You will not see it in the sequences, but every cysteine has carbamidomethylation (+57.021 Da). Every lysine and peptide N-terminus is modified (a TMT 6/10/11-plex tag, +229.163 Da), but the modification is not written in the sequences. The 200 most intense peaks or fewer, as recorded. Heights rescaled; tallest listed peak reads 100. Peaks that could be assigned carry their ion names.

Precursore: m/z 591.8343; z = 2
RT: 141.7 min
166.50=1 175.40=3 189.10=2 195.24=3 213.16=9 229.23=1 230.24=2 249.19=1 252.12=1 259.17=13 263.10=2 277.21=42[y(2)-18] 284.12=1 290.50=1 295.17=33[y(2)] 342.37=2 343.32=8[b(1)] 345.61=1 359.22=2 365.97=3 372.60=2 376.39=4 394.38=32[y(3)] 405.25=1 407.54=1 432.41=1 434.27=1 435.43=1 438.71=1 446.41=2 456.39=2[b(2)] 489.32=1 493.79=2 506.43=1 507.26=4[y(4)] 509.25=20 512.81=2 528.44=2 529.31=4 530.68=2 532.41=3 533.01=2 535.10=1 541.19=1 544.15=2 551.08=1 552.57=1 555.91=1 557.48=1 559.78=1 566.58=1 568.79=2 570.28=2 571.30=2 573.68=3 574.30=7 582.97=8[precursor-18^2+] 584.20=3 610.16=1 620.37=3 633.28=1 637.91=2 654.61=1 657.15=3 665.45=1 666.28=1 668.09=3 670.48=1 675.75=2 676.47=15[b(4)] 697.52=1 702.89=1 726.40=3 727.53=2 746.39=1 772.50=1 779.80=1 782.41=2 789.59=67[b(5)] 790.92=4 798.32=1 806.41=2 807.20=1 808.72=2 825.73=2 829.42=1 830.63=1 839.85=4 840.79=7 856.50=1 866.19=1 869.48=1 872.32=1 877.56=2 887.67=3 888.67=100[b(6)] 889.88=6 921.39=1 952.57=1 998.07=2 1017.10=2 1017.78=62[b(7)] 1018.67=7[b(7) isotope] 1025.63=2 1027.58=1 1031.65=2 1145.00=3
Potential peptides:
- ILGYIVEM[Oxidation] | 0.99
PTMs: oxidation on M8
Calculated mass: 1181.6569 Da
Intensity explained: 64%
Backbone bonds with an ion: 6 of 7
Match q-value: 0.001
Source protein: Titin (Ttn, A2ASS6)
Residues: 23869-23876
Species: Mus musculus
Residues the ladder does not order: G3-Y4

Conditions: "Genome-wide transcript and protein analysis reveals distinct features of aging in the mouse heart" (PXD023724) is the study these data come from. Organism(s): Mus musculus. Cleavage enzyme: trypsin. The fragmentation method was CID, and the measurements were made on Orbitrap Fusion. Low-resolution MS/MS; allow 0.5 m/z on fragment masses.